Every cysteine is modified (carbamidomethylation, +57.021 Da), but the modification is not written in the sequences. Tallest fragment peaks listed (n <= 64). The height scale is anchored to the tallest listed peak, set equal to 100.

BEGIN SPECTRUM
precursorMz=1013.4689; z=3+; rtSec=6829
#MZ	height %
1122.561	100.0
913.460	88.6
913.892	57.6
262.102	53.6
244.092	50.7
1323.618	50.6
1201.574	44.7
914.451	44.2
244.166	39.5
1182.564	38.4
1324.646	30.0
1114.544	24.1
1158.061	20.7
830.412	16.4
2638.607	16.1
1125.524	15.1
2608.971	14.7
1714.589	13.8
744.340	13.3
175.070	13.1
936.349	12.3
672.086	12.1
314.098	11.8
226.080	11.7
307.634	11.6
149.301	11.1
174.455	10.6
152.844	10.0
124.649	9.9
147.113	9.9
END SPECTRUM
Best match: SSSMN[+0.9840]ESAPTGITDHIVQGPDPNLEESPK (90%)
Formula: C126H200N34O51S
Theoretical neutral mass: 3037.3822 Da
Precursor mass error: +0.9 ppm
Intensity explained: 63%
Backbone bonds with an ion: 12 of 28
From protein: OCIA domain-containing protein 1 (OCIAD1, Q9NX40)
Species: Homo sapiens
Measured neutral mass: 3037.385 Da
Peak labels:
ion	m/z
y1	147.113
b2	175.070
b3-H2O	244.092
y2	244.166
b3	262.102
y15^2	830.412
y8	913.460
y21^2	1122.561
y10	1125.524
y22^2	1158.061
y11	1182.564
y23^2	1201.574
y25^2	1323.618

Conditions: Origin (species): Homo sapiens. Conditions of this sample: method: Q Exactive, LC-MS/MS. Fragmentation type: HCD.